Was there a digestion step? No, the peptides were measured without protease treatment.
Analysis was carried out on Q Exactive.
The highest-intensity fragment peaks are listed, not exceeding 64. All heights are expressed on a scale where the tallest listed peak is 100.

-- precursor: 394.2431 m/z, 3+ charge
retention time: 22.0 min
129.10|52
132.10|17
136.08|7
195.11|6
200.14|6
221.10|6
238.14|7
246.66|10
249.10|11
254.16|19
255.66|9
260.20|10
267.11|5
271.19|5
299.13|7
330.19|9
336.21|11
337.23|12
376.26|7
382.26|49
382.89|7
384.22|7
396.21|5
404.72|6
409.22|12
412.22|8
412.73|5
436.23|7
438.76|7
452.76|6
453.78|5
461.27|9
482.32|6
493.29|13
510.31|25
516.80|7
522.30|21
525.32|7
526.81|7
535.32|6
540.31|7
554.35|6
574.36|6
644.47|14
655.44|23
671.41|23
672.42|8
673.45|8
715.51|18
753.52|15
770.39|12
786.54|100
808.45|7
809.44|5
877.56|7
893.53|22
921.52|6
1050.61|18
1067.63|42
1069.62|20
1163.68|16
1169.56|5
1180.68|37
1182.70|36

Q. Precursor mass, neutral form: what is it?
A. With 1.00728 as the proton mass, (m/z − 1.00728) × 3 = 1179.707 Da.

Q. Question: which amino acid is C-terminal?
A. Residue: leucine or isoleucine (L/I).

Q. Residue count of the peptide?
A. It has 10 residues.

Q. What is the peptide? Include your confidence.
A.
1) RPKQPSNLKL (confidence 0.99)

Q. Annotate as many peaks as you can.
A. y1 at 132.10, b4-H2O²⁺ at 246.66, b2 at 254.16, b4²⁺ at 255.66, y2 at 260.20, int(PSN) at 299.13, y6²⁺ at 336.21, b3 at 382.26, b7-NH3²⁺ at 396.21, b7²⁺ at 404.72, int(PSNL) at 412.22, b8-NH3²⁺ at 452.76, b8²⁺ at 461.27, a4 at 482.32, b4-NH3 at 493.29, b4 at 510.31, b9-NH3²⁺ at 516.80, b9²⁺ at 525.32, int(PSNLK) at 540.31, y5 at 574.36, y6 at 671.41, b7 at 808.45, a8 at 893.53, b8 at 921.52

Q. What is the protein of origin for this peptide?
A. Zinc finger FYVE domain-containing protein 9 (ZFYVE9, O95405), residues 580 to 589.

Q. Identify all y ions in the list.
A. y1, y2, y5 and y6.

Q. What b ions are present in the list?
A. b2, b3, b4, b7, b8 and b9.